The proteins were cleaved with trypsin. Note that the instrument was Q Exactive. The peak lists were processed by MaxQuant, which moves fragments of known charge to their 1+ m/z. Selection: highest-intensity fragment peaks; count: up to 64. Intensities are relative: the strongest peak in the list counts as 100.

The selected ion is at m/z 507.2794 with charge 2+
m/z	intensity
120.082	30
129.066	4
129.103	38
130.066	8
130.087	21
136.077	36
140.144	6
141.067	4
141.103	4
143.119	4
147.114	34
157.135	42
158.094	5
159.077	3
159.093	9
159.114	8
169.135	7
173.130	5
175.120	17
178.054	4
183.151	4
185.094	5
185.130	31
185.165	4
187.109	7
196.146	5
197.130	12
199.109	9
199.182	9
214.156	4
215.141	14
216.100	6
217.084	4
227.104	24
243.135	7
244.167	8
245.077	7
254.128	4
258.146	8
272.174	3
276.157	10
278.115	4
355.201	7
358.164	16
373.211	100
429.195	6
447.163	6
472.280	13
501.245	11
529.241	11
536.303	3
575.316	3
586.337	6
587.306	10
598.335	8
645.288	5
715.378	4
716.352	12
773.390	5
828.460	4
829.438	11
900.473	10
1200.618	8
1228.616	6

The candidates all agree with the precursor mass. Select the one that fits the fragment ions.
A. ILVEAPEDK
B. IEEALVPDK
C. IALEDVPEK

It is C, IALEDVPEK.

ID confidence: 99%
Interpreted peaks: 147.11 = y1, 276.16 = y2, 373.21 = y3, 472.28 = y4, 587.31 = y5, 716.35 = y6, 829.44 = y7, 900.47 = y8, 185.13 = b2, 129.10 = y1-H2O, 130.09 = y1-NH3, 258.15 = y2-H2O, 355.20 = y3-H2O, 157.14 = a2, 169.14 = VP-CO internal, 197.13 = VP internal, 199.11 = PE-CO internal, 215.14 = LE-CO internal, 217.08 = ED-CO internal, 227.10 = PE internal, 243.14 = LE internal, 245.08 = ED internal, 358.16 = LED internal